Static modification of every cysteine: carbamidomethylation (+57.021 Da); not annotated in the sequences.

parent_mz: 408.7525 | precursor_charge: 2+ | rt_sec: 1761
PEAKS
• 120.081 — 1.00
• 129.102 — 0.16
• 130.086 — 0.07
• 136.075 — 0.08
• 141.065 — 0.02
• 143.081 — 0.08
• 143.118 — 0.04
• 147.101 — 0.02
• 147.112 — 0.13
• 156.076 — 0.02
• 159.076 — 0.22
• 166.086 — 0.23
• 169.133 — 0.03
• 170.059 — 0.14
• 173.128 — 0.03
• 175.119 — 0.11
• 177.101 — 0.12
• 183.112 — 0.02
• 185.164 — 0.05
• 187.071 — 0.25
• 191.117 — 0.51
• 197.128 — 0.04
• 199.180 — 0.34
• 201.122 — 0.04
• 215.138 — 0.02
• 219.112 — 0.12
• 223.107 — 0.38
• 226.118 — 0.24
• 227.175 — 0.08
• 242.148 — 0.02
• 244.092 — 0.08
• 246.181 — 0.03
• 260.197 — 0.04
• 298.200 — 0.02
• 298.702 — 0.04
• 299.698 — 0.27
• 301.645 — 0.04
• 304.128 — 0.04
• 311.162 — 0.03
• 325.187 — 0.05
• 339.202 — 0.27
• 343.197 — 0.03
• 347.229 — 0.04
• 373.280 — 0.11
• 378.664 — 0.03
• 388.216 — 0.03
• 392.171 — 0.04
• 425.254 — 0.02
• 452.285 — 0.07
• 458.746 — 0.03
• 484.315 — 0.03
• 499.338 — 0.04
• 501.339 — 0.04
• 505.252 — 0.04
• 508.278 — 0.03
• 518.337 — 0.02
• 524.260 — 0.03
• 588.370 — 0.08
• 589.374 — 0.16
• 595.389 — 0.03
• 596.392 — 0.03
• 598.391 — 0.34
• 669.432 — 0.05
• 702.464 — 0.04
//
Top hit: FAPQLLK (confidence 99%)
PTMs: none; Chemical formula: C40H65N9O9; Calculated monoisotopic mass: 815.4905 Da; Precursor mass error: -0.1 ppm; Cleavages seen: 6 of 6; Protein: Delta-aminolevulinic acid dehydratase (Alad, P10518); Species: Mus musculus; Specificity: one end was not made by the enzyme; Order not shown by the fragments: none
Peak assignments: 120.081 Imm-F | 191.117 a2 | 598.391 y5 | 339.202 internal PQL | 299.698 y5^2+ | 129.102 y1-H2O | 147.112 y1 | 219.112 b2 | 373.280 y3 | 452.285 internal PQLL | 130.086 y1-NH3 | 669.432 y6 | 501.339 y4 | 260.197 y2 | 484.315 y4-NH3

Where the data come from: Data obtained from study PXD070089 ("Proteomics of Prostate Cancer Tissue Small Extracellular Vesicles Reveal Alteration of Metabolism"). The sample originates from Mus musculus. Proteins were subjected to digestion with trypsin. The measurements used Q Exactive HF as the mass spectrometer and HCD for fragmentation.